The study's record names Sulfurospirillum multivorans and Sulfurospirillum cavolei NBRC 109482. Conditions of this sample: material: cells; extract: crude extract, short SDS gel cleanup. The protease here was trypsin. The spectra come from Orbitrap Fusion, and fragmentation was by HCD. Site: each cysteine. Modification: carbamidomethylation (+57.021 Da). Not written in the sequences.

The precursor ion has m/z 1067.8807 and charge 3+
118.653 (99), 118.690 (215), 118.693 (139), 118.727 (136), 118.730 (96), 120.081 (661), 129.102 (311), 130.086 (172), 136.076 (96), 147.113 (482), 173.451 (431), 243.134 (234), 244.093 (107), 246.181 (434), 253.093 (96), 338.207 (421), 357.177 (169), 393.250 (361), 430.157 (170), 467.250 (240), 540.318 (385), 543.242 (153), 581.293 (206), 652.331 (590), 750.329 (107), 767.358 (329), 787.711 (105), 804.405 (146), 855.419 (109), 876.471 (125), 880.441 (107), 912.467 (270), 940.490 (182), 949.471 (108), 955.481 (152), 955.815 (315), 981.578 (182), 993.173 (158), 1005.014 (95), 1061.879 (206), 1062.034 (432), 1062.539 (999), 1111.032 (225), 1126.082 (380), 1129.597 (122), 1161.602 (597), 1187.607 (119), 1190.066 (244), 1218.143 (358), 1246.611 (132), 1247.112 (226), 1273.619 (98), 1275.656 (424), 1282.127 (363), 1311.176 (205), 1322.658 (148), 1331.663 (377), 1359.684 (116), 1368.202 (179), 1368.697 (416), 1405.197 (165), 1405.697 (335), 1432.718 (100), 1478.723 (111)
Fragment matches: 120.081 Imm-F, 129.102 y1-H2O+, 130.086 y1-NH3+, 147.113 y1+, 243.134 LE internal, 244.093 EN internal, 246.181 y2+, 338.207 b3+, 357.177 LEN internal, 393.250 y3+, 430.157 ENAD internal, 467.250 b4+, 540.318 y4+, 581.293 b5+, 652.331 b6+, 750.329 b7-NH3+, 767.358 b7+, 804.405 b14++, 880.441 b8+, 940.490 y16++, 955.481 y25+++, 955.815 y25+++ M+1, 981.578 y9+, 993.173 y26+++, 1005.014 y17++, 1061.879 prec-H2O+++, 1062.034 y18++, 1062.539 b10-NH3+, 1111.032 b19++, 1126.082 y19++, 1161.602 y20++, 1190.066 b21++, 1218.143 y21++, 1246.611 b22++, 1247.112 b22++ M+1, 1273.619 b23-NH3++, 1275.656 y22++, 1282.127 b23++, 1311.176 y23++, 1322.658 b12+, 1331.663 b24++, 1359.684 y24-NH3++, 1368.202 y24++, 1368.697 y24++ M+1, 1405.197 b25++, 1405.697 b25++ M+1, 1432.718 y25++, 1478.723 b26++
Best candidate: (pyro)-QILENADIAKNEERPLCQDTGLAVFFVK
Assignment confidence: 0.99
Cleavages seen: 20 of 27; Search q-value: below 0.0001; Species: Sulfurospirillum multivorans; Precursor neutral mass: 3200.620 Da; Order not fixed by the main ion series: Q1-I2, E13-R14, P15-D19, T20-G21